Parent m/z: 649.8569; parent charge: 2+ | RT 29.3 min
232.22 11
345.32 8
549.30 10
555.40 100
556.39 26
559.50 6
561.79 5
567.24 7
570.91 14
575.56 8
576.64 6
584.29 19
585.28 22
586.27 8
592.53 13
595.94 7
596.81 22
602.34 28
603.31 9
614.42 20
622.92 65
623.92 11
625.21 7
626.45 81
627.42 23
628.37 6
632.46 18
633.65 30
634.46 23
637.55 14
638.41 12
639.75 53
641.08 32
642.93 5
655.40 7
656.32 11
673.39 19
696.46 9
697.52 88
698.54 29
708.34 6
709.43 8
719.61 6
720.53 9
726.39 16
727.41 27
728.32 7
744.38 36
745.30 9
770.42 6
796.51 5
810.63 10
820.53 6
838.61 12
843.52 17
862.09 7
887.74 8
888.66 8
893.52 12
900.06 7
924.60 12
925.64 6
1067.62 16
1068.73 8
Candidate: SASENLAAPLLGR
How sure: very strong, 99%
Modifications: none | Calculated mass: 1297.6990 Da | Protein match: Gamma-glutamyl phosphate reductase (proA, A0ABT5UT19) | Precursor neutral mass: 1297.699 Da | Order not fixed by the main ion series: S1-A2, S3-E4, P9-L10, G12-R13
What each peak is:
232.22 11 = y2
345.32 8 = y3
549.30 10 = unknown
555.40 100 = y5
556.39 26 = y5 isotope
559.50 6 = unknown
561.79 5 = unknown
567.24 7 = unknown
570.91 14 = y11++
575.56 8 = unknown
576.64 6 = unknown
584.29 19 = b6-H2O
585.28 22 = b6-NH3
586.27 8 = b6-NH3 isotope
592.53 13 = unknown
595.94 7 = unknown
596.81 22 = unknown
602.34 28 = b6
603.31 9 = b6 isotope
614.42 20 = unknown
622.92 65 = unknown
623.92 11 = unknown
625.21 7 = unknown
626.45 81 = y6
627.42 23 = y6 isotope
628.37 6 = unknown
632.46 18 = unknown
633.65 30 = unknown
634.46 23 = unknown
637.55 14 = unknown
638.41 12 = unknown
639.75 53 = unknown
641.08 32 = p-H2O++
642.93 5 = unknown
655.40 7 = b7-H2O
656.32 11 = b7-NH3
673.39 19 = b7
696.46 9 = unknown
697.52 88 = y7
698.54 29 = y7 isotope
708.34 6 = unknown
709.43 8 = unknown
719.61 6 = unknown
720.53 9 = unknown
726.39 16 = b8-H2O
727.41 27 = b8-NH3
728.32 7 = b8-NH3 isotope
744.38 36 = b8
745.30 9 = b8 isotope
770.42 6 = unknown
796.51 5 = unknown
810.63 10 = y8
820.53 6 = unknown
838.61 12 = unknown
843.52 17 = unknown
862.09 7 = unknown
887.74 8 = unknown
888.66 8 = unknown
893.52 12 = unknown
900.06 7 = unknown
924.60 12 = y9
925.64 6 = y9 isotope
1067.62 16 = b11
1068.73 8 = b11 isotope

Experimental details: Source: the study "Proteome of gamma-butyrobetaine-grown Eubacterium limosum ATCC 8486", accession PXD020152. Sampled organism(s): Eubacterium limosum. Proteins were cut into peptides with trypsin. Instrument = Orbitrap Fusion. MS2 resolution: low (0.5 m/z tolerance).